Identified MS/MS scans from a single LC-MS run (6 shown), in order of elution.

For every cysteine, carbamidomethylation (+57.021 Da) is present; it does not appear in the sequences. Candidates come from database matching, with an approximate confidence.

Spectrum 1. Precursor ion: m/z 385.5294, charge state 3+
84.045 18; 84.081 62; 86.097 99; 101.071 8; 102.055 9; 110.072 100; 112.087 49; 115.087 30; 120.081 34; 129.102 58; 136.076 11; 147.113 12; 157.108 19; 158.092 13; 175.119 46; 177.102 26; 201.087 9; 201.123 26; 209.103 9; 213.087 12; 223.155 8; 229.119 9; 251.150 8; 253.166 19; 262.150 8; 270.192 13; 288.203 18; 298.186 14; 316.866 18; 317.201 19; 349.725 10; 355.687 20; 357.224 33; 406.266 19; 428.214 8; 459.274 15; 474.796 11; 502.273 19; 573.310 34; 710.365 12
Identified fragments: 175.119 [y1 +R], 502.273 [y4 +AQQ], 573.310 [y5 +A], 710.365 [y6 +H], 355.687 [y6(2+)], 157.108 [y1-H2O], 158.092 [y1-NH3], 84.045 [Imm-E-H2O], 86.097 [Imm-L/I], 101.071 [Imm-Q], 102.055 [Imm-E], 110.072 [Imm-H], 112.087 [Imm-R-NH3]
Candidates, best first:
1. LAEMHAAQQR, 90%

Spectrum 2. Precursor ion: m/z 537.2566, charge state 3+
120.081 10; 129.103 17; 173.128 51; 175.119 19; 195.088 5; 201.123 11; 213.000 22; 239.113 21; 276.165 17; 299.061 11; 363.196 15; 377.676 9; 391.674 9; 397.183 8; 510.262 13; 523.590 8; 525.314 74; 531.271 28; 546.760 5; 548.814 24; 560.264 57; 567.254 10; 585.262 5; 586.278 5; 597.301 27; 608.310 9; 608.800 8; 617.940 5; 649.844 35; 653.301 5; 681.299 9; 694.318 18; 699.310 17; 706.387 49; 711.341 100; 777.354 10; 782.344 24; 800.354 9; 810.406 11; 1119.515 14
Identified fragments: 175.119 [y1 +R], 363.196 [y3 +TS], 510.262 [y4 +F], 597.301 [y5 +S], 711.341 [y6 +N], 810.406 [y7 +V], 239.113 [b2 +TH], 397.183 [b4 +GT], 585.262 [b6 +ST], 699.310 [b7 +N], 800.354 [b8 +T], 694.318 [y6-NH3], 567.254 [b6-H2O], 681.299 [b7-H2O], 782.344 [b8-H2O], 391.674 [b8-H2O(2+)], 173.128 [TV-CO internal], 195.088 [HG internal], 201.123 [TV internal], 120.081 [Imm-F]
Candidates, best first:
1. THGTSTNTVNSFTSR, 99%

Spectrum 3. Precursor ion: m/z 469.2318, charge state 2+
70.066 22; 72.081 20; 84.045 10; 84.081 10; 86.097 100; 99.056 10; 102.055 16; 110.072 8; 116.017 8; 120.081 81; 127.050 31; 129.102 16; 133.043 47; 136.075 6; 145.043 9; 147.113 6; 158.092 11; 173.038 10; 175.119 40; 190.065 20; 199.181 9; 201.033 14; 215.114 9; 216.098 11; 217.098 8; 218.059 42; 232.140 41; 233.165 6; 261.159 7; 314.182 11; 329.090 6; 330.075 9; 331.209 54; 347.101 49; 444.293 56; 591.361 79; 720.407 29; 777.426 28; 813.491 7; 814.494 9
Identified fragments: 175.119 [y1 +R], 232.140 [y2 +G], 331.209 [y3 +V], 444.293 [y4 +I], 591.361 [y5 +F], 720.407 [y6 +E], 777.426 [y7 +G], 218.059 [b2 +CG], 347.101 [b3 +E], 158.092 [y1-NH3], 215.114 [y2-NH3], 314.182 [y3-NH3], 329.090 [b3-H2O], 133.043 [a1], 190.065 [a2], 233.165 [FI-CO internal], 261.159 [FI internal], 72.081 [Imm-V], 84.045 [Imm-E-H2O], 86.097 [Imm-L/I], 102.055 [Imm-E], 120.081 [Imm-F]
Candidates, best first:
1. CGEFIVGR, 99%

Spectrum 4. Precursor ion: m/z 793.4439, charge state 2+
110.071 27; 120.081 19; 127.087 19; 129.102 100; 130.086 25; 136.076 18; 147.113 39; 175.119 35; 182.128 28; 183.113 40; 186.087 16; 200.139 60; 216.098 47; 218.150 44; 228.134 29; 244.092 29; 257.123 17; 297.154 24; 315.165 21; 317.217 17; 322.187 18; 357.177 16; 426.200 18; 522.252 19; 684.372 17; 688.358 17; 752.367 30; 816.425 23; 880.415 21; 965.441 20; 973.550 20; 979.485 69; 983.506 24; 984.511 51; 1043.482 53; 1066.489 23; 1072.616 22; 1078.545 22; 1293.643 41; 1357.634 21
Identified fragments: 147.113 [y1 +K], 218.150 [y2 +A], 317.217 [y3 +V], 973.550 [y9], 1072.616 [y10 +V], 1043.482 [b10], 522.252 [b10(2+)], 129.102 [y1-H2O], 130.086 [y1-NH3], 200.139 [y2-H2O]
Candidates, best first:
1. EAGQKVESVDLLVAK, 90%

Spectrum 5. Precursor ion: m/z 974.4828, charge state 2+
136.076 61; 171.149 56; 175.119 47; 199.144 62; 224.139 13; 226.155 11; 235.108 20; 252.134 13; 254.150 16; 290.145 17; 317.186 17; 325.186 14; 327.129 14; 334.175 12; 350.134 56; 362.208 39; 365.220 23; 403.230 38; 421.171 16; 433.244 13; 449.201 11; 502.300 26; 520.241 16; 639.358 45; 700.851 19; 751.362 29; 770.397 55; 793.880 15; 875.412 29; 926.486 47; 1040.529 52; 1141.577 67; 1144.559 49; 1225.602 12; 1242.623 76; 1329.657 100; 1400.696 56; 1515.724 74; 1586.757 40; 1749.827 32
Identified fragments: 175.119 [y1 +R], 290.145 [y2 +D], 403.230 [y3 +I], 502.300 [y4 +V], 639.358 [y5 +H], 770.397 [y6 +M], 926.486 [y8 +GV], 1040.529 [y9 +N], 1141.577 [y10 +T], 1242.623 [y11 +T], 1329.657 [y12 +S], 1400.696 [y13 +A], 700.851 [y13(2+)], 1515.724 [y14 +D], 1586.757 [y15 +A], 793.880 [y15(2+)], 1749.827 [y16 +Y], 875.412 [y16(2+)], 199.144 [b2 +VV], 362.208 [b3 +Y], 433.244 [b4 +A], 1225.602 [y11-NH3], 171.149 [a2], 235.108 [YA internal], 334.175 [VYA internal], 350.134 [YAD internal], 421.171 [YADA internal], 449.201 [VYAD internal], 136.076 [Imm-Y]
Candidates, best first:
1. VVYADASTTNGVMHVIDR, 99%

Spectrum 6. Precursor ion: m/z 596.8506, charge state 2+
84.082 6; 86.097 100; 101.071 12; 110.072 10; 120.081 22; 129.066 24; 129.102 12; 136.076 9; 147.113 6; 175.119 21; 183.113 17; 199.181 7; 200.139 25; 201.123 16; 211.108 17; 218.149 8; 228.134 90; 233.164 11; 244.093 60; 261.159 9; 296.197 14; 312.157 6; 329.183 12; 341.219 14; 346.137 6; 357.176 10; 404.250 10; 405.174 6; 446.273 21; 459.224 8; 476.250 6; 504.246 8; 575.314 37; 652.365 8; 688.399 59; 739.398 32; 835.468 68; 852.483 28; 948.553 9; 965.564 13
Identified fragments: 147.113 [y1 +K], 218.149 [y2 +A], 404.250 [y4 +SV], 652.365 [y6 +TF], 739.398 [y7 +S], 852.483 [y8 +L], 965.564 [y9 +I], 228.134 [b2 +LN], 341.219 [b3 +I], 129.102 [y1-H2O], 201.123 [y2-NH3], 211.108 [b2-NH3], 200.139 [a2], 84.082 [Imm-K-NH3], 86.097 [Imm-L/I], 120.081 [Imm-F]
Candidates, best first:
1. LNILSTFSVAK, 99%

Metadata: The analysed material came from Dreissena polymorpha. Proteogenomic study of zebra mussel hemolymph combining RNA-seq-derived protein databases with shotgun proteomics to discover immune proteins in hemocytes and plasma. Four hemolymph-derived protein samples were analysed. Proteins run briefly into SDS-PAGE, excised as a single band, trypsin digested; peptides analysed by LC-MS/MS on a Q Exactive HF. Digestion: trypsin.